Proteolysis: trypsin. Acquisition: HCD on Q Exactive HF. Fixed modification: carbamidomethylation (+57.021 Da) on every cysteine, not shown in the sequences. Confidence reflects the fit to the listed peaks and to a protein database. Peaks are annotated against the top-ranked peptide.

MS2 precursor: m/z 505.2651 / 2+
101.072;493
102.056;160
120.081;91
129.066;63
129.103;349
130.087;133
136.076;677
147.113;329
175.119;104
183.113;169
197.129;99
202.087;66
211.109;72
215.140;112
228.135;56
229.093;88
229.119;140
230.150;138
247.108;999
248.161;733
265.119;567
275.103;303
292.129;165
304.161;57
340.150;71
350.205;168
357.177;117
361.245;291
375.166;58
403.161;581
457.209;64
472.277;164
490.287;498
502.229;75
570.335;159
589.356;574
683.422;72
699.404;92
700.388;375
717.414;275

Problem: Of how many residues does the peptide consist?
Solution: 8 residues long.

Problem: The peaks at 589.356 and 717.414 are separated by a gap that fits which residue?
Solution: Here the gap is 128.058, a match for glutamine (Q) with its residue mass of 128.059.

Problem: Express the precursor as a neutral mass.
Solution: 1008.516 Da, calculated as (m/z − 1.00728) × 2.

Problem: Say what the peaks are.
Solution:
248.161 → y2
136.076 → immonium Y
403.161 → b3-H2O
589.356 → y5
265.119 → a2
490.287 → y4
101.072 → immonium Q
700.388 → y6-NH3
129.103 → y1-H2O
147.113 → y1
275.103 → b2-H2O
361.245 → y3
717.414 → y6
350.205 → y6-H2O^2
292.129 → internal YQ
472.277 → y4-H2O
102.056 → a1
229.119 → internal VE
230.150 → y2-H2O
130.087 → y1-NH3
357.177 → internal QVE
215.140 → internal IT
197.129 → internal IT-H2O
699.404 → y6-H2O
502.229 → b4-H2O
211.109 → internal VE-H2O
228.135 → internal QV

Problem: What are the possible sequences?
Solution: EYQVEITK
Match probability: 0.99

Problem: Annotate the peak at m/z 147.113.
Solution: The signal at m/z 147.113 is annotated y1: the last residue (K), charge 1+.

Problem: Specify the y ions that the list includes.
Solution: y1, y2, y3, y4, y5 and y6.

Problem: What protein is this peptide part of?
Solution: Major antigen-like (LOC116302485, A0A6P8ILG1, Actinia tenebrosa), residues 2655 to 2662.

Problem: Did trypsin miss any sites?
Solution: None present.